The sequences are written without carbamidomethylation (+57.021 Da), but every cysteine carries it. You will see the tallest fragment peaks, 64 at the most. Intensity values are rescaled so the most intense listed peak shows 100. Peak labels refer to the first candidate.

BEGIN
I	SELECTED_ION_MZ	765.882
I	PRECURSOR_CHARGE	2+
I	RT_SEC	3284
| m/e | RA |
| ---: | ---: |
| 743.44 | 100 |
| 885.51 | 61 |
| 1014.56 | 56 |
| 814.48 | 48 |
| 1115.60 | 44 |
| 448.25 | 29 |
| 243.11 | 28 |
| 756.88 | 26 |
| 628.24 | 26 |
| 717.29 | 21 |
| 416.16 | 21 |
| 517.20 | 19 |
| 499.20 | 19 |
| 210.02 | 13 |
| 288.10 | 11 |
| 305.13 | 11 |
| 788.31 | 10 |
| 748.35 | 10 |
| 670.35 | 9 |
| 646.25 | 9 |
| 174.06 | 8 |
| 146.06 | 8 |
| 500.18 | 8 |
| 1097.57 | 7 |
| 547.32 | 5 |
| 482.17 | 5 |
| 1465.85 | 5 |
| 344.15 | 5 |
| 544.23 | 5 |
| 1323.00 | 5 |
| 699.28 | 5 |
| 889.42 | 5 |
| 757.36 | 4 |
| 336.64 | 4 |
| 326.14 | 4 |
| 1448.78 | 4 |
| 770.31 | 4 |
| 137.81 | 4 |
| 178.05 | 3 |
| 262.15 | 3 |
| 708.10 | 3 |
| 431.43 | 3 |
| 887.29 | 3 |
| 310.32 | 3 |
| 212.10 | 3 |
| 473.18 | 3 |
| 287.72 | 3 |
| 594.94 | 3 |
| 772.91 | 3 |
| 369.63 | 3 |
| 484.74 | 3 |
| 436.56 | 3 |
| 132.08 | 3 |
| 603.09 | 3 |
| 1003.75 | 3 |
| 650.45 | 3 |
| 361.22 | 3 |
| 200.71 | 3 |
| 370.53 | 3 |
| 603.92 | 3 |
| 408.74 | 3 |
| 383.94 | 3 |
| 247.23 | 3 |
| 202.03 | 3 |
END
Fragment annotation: {"y2+ +SR": 262.15, "y3+ +V": 361.22, "y4+ +S": 448.25, "y5+ +V": 547.32, "y7+ +PV": 743.44, "y8+ +A": 814.48, "y9+ +A": 885.51, "y10+ +E": 1014.56, "y11+ +T": 1115.60, "b1+ +[Acetyl]-M": 174.06, "b2+ +N": 288.10, "b3+ +Q": 416.16, "b4+ +T": 517.20, "b5+ +E": 646.25, "b6+ +A": 717.29, "b7+ +A": 788.31, "y13-H2O++": 670.35, "b4-H2O+": 499.20, "b4-NH3+": 500.18, "b5-H2O+": 628.24, "b6-H2O+": 699.28, "b7-H2O+": 770.31, "a1+": 146.06, "parent-H2O++": 756.88, "int(NQ)": 243.11, "int(NQT-H2O)": 326.14, "int(NQT)": 344.15}
First choice: [Acetyl]-MNQTEAAPVVSVSR 99%
Modified residues: acetylation on the N-terminus | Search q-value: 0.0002 | Protein: Casein kinase II subunit alpha (cka1, P40231) | Protein positions: 1-14 | Observed mass: 1529.749 Da

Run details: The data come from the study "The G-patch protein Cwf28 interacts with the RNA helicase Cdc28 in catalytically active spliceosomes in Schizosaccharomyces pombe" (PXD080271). Species of origin: Schizosaccharomyces pombe. Experimental condition: strain: h- cwf28-TAP::KanMX4; genotype: Cwf28 C-terminally TAP-tagged; material: tandem affinity purification eluate from cells; treatment: bait: Cwf28-TAP; medium: YE + 5S, 32 °C; extract: tandem affinity purification, tryptic digest. Protein digestion was performed with trypsin. The measurements used LTQ Orbitrap Elite as the mass spectrometer and HCD for fragmentation.